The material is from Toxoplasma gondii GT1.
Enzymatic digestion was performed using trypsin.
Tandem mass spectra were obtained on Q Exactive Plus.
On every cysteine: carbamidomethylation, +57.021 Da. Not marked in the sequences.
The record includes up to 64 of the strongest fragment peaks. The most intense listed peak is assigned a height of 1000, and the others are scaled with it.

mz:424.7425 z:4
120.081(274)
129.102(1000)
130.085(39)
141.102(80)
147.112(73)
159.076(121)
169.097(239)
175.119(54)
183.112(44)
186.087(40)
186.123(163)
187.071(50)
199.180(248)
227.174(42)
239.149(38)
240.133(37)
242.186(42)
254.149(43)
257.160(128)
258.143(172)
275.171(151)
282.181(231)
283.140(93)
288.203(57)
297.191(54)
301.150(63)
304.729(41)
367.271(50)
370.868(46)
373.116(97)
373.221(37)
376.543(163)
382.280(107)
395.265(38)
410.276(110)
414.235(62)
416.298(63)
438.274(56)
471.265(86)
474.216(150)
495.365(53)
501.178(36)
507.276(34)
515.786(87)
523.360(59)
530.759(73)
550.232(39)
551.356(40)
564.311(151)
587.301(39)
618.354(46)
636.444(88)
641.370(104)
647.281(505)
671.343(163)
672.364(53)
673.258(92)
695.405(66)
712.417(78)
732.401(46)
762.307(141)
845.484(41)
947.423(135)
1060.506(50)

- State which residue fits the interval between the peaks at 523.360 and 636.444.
  Gap: 113.084 | Match: leucine or isoleucine (L/I) | Residue mass: 113.084

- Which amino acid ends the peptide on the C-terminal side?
  K, lysine.

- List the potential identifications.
  IIKPALIGKDPCDQK [0.99]

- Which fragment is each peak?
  {"129.102": "y1-H2O", "130.085": "y1-NH3", "147.112": "y1", "199.180": "a2", "227.174": "b2", "257.160": "y2-H2O", "258.143": "y2-NH3", "275.171": "y2", "282.181": "int(PAL)", "297.191": "int(KPA)", "301.150": "int(GKD)", "373.116": "int(DPC)", "395.265": "b8-NH3++", "410.276": "int(IKPA)", "414.235": "int(IGKD)", "474.216": "y8++", "495.365": "a5", "501.178": "int(PCDQ)", "523.360": "b5", "530.759": "y9++", "550.232": "y4", "587.301": "y10++", "636.444": "b6", "647.281": "y5", "671.343": "y12++", "762.307": "y6", "947.423": "y8", "1060.506": "y9"}
Probably co-isolated: FPGQLNSDLRK (3+, m/z 425.57): y3 416.298, y5 618.354, y6 732.401, y7 845.484